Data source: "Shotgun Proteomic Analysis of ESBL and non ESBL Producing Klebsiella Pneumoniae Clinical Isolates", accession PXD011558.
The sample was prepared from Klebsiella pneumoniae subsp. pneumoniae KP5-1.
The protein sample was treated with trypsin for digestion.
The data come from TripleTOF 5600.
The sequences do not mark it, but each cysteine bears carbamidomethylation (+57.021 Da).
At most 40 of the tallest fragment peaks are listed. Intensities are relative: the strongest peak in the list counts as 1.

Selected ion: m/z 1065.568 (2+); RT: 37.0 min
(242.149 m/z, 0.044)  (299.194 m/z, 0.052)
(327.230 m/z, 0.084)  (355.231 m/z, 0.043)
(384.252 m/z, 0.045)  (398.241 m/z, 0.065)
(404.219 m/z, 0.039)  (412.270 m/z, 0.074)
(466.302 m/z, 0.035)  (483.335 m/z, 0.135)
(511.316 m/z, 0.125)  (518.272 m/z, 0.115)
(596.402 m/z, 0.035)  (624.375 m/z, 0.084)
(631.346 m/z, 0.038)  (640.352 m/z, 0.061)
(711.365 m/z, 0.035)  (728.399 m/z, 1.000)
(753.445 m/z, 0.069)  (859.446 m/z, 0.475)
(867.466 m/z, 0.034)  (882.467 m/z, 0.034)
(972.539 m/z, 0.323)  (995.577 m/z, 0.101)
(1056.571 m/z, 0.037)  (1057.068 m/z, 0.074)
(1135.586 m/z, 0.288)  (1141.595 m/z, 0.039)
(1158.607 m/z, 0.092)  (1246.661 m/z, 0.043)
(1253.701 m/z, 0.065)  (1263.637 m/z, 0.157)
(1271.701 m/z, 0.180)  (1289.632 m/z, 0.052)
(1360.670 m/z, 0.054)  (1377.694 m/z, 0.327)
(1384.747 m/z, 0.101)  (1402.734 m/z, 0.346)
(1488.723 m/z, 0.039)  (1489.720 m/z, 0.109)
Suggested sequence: LAGIGVIENQYLMPLNQTR
Probability: 0.99
Modified residues: none
Calculated mass: 2129.1303 Da
Intensity explained: 85%
Cleavages seen: 12 of 18
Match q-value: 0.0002
Measured neutral mass: 2129.121 Da
Matched peaks:
y_3	404.22
y_4	518.27
y_5	631.35
y_6	728.40
y_7	859.45
y_8	972.54
y_9	1135.59
y_10	1263.64
y_11	1377.69
b_3	242.15
b_4	355.23
b_6	511.32
b_8	753.45
b_9	867.47
b_10	995.58
b_11	1158.61
b_12	1271.70
b_13	1402.73
y_6-NH3	711.37
y_10-NH3	1246.66
y_11-NH3	1360.67
y_12-H2O	1488.72
y_12-NH3	1489.72
b_11-NH3	1141.60
b_12-H2O	1253.70
b_13-H2O	1384.75
precursor-H2O++	1056.57
precursor-NH3++	1057.07